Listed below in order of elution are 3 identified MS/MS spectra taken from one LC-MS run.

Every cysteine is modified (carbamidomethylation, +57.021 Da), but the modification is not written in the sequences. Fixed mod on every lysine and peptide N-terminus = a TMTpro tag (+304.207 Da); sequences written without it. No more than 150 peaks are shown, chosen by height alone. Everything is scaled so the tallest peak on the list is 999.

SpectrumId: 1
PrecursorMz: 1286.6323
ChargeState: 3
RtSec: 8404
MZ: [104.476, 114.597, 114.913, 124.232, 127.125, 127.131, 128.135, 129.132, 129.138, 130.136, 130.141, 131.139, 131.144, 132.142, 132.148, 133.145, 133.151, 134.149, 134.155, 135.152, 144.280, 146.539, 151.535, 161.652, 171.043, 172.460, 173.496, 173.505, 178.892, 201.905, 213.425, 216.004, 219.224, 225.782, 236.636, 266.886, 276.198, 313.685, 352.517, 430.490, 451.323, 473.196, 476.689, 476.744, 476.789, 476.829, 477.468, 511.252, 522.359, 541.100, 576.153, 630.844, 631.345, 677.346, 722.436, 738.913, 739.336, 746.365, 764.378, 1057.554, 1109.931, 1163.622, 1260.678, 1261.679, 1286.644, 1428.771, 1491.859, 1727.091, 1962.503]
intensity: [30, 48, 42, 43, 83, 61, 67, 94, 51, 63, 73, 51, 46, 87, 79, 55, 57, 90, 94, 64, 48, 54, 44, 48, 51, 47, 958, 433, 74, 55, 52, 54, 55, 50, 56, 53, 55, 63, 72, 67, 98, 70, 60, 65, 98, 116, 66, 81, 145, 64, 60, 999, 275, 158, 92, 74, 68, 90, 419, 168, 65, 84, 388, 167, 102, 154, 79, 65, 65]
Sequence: GEGESPPVNGTDEAAGATGDAIEPAPPSQEAEAK
Probability correct: 90%
Explained intensity: 55% | Order not shown by the fragments: G1-E4, P6-V8, N9-E23, P24-A25, P27-E30, A31-E32
Marked peaks:
- 127.125: reporter ion
- 127.131: reporter ion
- 128.135: reporter ion
- 129.132: reporter ion
- 129.138: reporter ion
- 130.136: reporter ion
- 130.141: reporter ion
- 131.139: reporter ion
- 131.144: reporter ion
- 132.142: reporter ion
- 132.148: reporter ion
- 133.145: reporter ion
- 133.151: reporter ion
- 134.149: reporter ion
- 134.155: reporter ion
- 135.152: reporter ion
- 451.323: y1
- 522.359: y2
- 630.844: y9(2+)
- 631.345: y9(2+) isotope
- 677.346: b4
- 722.436: y4
- 746.365: b5-H2O
- 764.378: b5
- 1057.554: b8
- 1163.622: y8
- 1260.678: y9
- 1261.679: y9 isotope
- 1286.644: parent(3+)
- 1428.771: y11

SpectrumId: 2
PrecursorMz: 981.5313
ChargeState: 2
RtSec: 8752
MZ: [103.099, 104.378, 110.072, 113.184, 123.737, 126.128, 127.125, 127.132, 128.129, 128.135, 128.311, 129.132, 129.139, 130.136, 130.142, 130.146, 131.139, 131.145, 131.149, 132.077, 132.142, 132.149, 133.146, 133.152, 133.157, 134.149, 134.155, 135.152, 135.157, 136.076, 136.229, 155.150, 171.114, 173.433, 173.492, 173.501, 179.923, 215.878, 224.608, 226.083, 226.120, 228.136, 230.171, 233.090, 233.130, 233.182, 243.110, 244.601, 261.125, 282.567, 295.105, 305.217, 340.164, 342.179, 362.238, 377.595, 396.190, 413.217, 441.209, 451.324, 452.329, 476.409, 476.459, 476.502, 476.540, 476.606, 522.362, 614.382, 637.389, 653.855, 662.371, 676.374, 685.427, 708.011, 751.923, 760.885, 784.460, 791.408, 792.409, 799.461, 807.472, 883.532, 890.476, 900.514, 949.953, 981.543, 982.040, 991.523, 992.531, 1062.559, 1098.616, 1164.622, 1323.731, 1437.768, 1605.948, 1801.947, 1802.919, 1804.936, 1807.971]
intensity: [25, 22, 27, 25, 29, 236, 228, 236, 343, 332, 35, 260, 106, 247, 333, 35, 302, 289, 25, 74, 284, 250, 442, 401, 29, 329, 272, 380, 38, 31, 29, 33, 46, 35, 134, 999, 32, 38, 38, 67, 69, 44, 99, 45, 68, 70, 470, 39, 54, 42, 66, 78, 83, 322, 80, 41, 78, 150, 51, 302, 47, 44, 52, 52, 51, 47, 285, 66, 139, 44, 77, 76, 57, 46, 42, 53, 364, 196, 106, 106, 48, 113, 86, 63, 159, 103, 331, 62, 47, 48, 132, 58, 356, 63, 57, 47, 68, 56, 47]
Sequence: GWQDVTATNAYK
Probability correct: 99%
Explained intensity: 52% | Order not shown by the fragments: W2-Q3
Marked peaks:
- 126.128: reporter ion
- 127.125: reporter ion
- 127.132: reporter ion
- 128.129: reporter ion
- 128.135: reporter ion
- 129.132: reporter ion
- 129.139: reporter ion
- 130.136: reporter ion
- 130.142: reporter ion
- 130.146: reporter ion
- 131.139: reporter ion
- 131.145: reporter ion
- 131.149: reporter ion
- 132.142: reporter ion
- 132.149: reporter ion
- 133.146: reporter ion
- 133.152: reporter ion
- 133.157: reporter ion
- 134.149: reporter ion
- 134.155: reporter ion
- 135.152: reporter ion
- 135.157: reporter ion
- 136.076: Y immonium
- 305.217: cleaved tag
- 362.238: b1
- 451.324: y1
- 452.329: y1 isotope
- 614.382: y2
- 676.374: b3
- 685.427: y3
- 791.408: b4
- 792.409: b4 isotope
- 799.461: y4
- 890.476: b5
- 900.514: y5
- 981.543: parent(2+)
- 991.523: b6
- 992.531: b6 isotope
- 1062.559: b7

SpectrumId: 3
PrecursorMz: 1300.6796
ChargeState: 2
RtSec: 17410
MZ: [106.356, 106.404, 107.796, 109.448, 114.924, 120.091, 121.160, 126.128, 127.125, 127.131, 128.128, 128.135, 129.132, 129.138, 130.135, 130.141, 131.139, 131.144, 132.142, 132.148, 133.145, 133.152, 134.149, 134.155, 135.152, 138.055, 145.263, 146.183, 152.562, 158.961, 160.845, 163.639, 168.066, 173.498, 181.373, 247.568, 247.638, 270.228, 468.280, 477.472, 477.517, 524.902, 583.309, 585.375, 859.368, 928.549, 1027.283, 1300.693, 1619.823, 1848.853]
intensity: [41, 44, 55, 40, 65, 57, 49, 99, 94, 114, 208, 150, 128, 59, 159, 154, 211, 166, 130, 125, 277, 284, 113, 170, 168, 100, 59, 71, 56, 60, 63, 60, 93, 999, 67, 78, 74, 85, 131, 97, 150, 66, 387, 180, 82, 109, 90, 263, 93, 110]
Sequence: YDPSLTFSENVDLTEPIISR
Probability correct: 90%
Explained intensity: 55% | Order not shown by the fragments: P3-T6, F7-D12, L13-E15, P16-R20
Marked peaks:
- 126.128: reporter ion
- 127.125: reporter ion
- 127.131: reporter ion
- 128.128: reporter ion
- 128.135: reporter ion
- 129.132: reporter ion
- 129.138: reporter ion
- 130.135: reporter ion
- 130.141: reporter ion
- 131.139: reporter ion
- 131.144: reporter ion
- 132.142: reporter ion
- 132.148: reporter ion
- 133.145: reporter ion
- 133.152: reporter ion
- 134.149: reporter ion
- 134.155: reporter ion
- 135.152: reporter ion
- 468.280: b1
- 583.309: b2
- 585.375: y5
- 928.549: y8
- 1619.823: y14

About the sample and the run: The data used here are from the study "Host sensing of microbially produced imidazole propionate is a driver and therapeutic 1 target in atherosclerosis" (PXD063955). Species of origin: Mus musculus. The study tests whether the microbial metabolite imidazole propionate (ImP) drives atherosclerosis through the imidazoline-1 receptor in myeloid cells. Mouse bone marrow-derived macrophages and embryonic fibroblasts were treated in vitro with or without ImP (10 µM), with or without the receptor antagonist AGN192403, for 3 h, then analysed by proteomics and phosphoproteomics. Proteins were cut into peptides with trypsin. The spectra come from Orbitrap Fusion, and fragmentation was by HCD.